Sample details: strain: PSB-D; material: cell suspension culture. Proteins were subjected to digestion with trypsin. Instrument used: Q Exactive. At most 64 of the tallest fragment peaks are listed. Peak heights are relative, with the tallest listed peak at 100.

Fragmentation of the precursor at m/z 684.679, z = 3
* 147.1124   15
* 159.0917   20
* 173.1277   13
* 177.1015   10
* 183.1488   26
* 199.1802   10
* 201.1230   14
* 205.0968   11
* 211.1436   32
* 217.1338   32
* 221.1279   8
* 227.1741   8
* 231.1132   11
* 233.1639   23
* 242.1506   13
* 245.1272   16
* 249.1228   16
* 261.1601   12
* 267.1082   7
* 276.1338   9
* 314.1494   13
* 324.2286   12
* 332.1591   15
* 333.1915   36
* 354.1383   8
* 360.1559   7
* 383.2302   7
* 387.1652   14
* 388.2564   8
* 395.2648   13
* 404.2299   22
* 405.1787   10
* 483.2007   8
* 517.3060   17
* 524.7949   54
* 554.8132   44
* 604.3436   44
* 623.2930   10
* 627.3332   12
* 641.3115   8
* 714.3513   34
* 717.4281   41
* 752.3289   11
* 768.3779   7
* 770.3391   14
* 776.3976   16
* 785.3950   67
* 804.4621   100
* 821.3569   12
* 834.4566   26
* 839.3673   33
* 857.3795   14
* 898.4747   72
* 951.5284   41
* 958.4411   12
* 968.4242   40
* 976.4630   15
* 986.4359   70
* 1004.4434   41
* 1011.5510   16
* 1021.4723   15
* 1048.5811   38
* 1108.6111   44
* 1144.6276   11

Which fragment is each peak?
147.1124	y1
333.1915	y2
404.2299	y3
517.3060	y4
604.3436	y5
717.4281	y6
804.4621	y7
951.5284	y8
1048.5811	y9
524.7949	y9++
405.1787	b3
641.3115	b5
770.3391	b6
857.3795	b7
1004.4434	b8
387.1652	b3-H2O
623.2930	b5-H2O
752.3289	b6-H2O
839.3673	b7-H2O
986.4359	b8-H2O
249.1228	a2
173.1277	int SI-CO
201.1230	int SI
217.1338	int FP-CO
245.1272	int FP
267.1082	int HE
276.1338	int FQ
314.1494	int SFP-H2O
332.1591	int SFP
354.1383	int HES
159.0917	immonium W

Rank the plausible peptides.
EFQVHESFPFSISLAWK - near certain